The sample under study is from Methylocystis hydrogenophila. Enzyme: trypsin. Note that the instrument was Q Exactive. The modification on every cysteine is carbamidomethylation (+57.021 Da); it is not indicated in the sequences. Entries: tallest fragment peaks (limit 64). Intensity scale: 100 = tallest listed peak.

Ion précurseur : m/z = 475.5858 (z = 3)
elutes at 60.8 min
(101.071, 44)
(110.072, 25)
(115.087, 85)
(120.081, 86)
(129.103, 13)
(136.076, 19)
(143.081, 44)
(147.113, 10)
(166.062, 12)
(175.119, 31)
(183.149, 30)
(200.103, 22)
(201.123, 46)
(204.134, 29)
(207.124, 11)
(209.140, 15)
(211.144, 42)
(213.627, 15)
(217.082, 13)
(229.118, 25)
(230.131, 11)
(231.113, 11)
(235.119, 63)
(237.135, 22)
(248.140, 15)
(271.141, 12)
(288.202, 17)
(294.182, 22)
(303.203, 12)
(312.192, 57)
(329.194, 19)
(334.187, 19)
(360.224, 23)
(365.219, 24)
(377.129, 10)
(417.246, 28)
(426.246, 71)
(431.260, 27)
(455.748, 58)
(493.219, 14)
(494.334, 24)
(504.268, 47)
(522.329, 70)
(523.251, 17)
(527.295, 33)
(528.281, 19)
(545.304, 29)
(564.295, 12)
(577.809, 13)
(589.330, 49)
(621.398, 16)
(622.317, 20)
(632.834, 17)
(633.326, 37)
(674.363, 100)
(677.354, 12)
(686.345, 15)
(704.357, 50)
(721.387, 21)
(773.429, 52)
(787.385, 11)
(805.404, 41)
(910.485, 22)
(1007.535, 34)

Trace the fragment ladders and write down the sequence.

Neutral precursor mass: 1423.736 Da, from m/z 475.5858 at charge 3+.

Start at 19.018 (water plus a proton) and follow the y series from the C-terminus:
y1 175.119: +156.101 = R
y3 329.194: +154.075 = possibly G + P
y4 426.246: +97.052 = P
y5 527.295: +101.049 = T
y6 674.363: +147.068 = F
y7 773.429: +99.066 = V
y8 910.485: +137.056 = H
y9 1007.535: +97.050 = P
MH+ exceeds the last y ion by 417.21, corresponding to an open gap

b series, N-terminal residue first, counted from a proton (1.007):
b2 143.081: +142.074 = maybe A + A
b3 271.141: +128.060 = Q

Between the cleavages of b 271.141 and y 1007.535, by the precursor mass: 147.07 = F

Combined: [142.074]QFPHVFTP[154.075]R. These steps give only the mass of each gap.

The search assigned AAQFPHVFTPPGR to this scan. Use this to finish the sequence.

AA weighs 142.074, for the gap of 142.074.
PG weighs 154.074, for the gap of 154.075.
Whole peptide: calculated 1423.736 Da, measured 1423.736.

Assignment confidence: near certain, 99%
Labelled peaks: 175.119 y1, 329.194 y3, 426.246 y4, 213.627 y4^2, 527.295 y5, 674.363 y6, 773.429 y7, 910.485 y8, 455.748 y8^2, 1007.535 y9, 504.268 y9^2, 577.809 y10^2, 677.354 y12^2, 143.081 b2, 271.141 b3, 632.834 y11-18^2, 633.326 y11-17^2, 115.087 a2, 200.103 internal AQ, 207.124 internal PH-28, 209.140 internal HV-28, 235.119 internal PH, 237.135 internal HV, 334.187 internal PHV, 101.071 immonium Q, 110.072 immonium H, 120.081 immonium F